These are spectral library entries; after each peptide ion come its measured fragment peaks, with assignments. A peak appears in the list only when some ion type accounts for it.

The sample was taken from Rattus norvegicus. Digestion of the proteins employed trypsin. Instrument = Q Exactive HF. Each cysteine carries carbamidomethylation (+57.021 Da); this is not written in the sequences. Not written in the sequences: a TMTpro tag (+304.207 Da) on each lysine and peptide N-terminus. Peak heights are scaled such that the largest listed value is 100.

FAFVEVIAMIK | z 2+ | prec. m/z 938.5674
120.081 = 25 imm. F
305.215 = 20 tag ion
424.288 = 14 a1
451.320 = 81 y1
452.283 = 51 b1
523.321 = 44 b2
564.405 = 45 y2
642.394 = 12 a3
670.389 = 62 b3
695.446 = 49 y3
741.462 = 8 a4
766.483 = 71 y4
769.458 = 55 b4
870.506 = 6 a5
879.567 = 47 y5
898.500 = 91 b5
969.573 = 8 a6
978.635 = 25 y6
997.569 = 100 b6
1107.678 = 38 y7
1110.654 = 75 b7
1181.690 = 75 b8
1206.746 = 22 y8
1312.732 = 31 b9
1353.816 = 17 y9
1425.816 = 16 b10
Reliability: very strong, 99%